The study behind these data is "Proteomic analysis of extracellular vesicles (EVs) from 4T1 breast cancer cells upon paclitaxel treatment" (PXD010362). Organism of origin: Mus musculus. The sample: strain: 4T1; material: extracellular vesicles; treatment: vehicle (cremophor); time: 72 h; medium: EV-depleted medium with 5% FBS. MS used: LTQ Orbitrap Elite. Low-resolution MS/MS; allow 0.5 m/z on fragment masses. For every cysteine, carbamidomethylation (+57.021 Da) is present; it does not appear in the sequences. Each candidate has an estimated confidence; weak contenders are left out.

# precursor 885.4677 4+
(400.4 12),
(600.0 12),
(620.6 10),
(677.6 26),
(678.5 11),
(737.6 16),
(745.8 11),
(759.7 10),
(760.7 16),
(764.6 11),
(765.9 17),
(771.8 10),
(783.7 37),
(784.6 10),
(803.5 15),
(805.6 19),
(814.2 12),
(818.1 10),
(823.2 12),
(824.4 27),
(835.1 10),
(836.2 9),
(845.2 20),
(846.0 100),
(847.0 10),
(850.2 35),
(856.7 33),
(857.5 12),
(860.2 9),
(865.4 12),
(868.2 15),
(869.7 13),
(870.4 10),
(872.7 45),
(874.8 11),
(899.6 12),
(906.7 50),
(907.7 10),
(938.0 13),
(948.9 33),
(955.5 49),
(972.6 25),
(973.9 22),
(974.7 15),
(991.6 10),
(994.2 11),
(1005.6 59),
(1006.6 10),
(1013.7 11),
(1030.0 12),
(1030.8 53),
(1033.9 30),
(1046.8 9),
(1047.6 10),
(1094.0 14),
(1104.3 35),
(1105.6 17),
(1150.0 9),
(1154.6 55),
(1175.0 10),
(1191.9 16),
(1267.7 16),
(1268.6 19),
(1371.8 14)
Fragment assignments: 620.6 y6 | 677.6 y7 | 805.6 y8 | 906.7 y9 | 1005.6 y10 | 1191.9 y12 | 737.6 y15^2 | 765.9 y16^2 | 856.7 y25^3 | 972.6 b8 | 948.9 b16^2 | 1175.0 b21^2 | 783.7 b21^3 | 1267.7 b23^2 | 1033.9 b18^2 or y21-H2O^2 | 678.5 y7 iso1 | 907.7 y9 iso1 | 1006.6 y10 iso1
Proposed sequence: IICNLKDDERVVGFHVLGPNAGEVTQGFAAALK
Reliability: near certain, 99%
Competing matches: none
Formula: C157H252N44O47S
Theoretical neutral mass: 3537.8402 Da
Mass error: +0.4 ppm
Cleavages seen: 10 of 32